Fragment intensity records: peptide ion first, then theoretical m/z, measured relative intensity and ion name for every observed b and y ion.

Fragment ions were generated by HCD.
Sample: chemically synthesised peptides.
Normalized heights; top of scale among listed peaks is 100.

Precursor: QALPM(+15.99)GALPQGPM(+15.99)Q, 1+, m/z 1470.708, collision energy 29
ion at 673.2974, 100 (y6)
ion at 1158.5282, 13 (y11)
ion at 448.1860, 12 (y4)
ion at 786.3815, 10 (y7)
ion at 798.4178, 9 (b8)
ion at 391.1646, 6 (y3)
ion at 685.3338, 4 (b7)
ion at 1023.5292, 3 (b10)
ion at 1080.5507, 3 (b11)
ion at 1271.6123, 2 (y12)
ion at 914.4400, 2 (y9)
ion at 614.2966, 2 (b6)
ion at 576.2446, 1 (y5)
ion at 895.4706, 1 (b9)
ion at 857.4186, 1 (y8)
ion at 294.1118, 1 (y2)
ion at 557.2752, 1 (b5)
ion at 313.1870, 1 (b3)

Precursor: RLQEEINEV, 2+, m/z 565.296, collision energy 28
ion at 769.4203, 100 (b6)
ion at 883.4632, 91 (b7)
ion at 656.3362, 88 (b5)
ion at 1012.5058, 47 (b8)
ion at 474.2558, 36 (y4)
ion at 506.7565, 35 (b8++)
ion at 527.2936, 22 (b4)
ion at 398.2510, 14 (b3)
ion at 118.0863, 12 (y1)
ion at 328.6718, 9 (b5++)
ion at 361.1718, 8 (y3)
ion at 247.1288, 7 (y2)

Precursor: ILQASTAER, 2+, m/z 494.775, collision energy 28
ion at 762.3741, 100 (y7)
ion at 634.3155, 71 (y6)
ion at 563.2784, 35 (y5)
ion at 227.1754, 32 (b2)
ion at 355.2340, 16 (b3)
ion at 381.6907, 14 (y7++)
ion at 875.4581, 13 (y8)
ion at 175.1190, 13 (y1)
ion at 476.2463, 12 (y4)
ion at 438.2327, 9 (y8++)
ion at 375.1987, 4 (y3)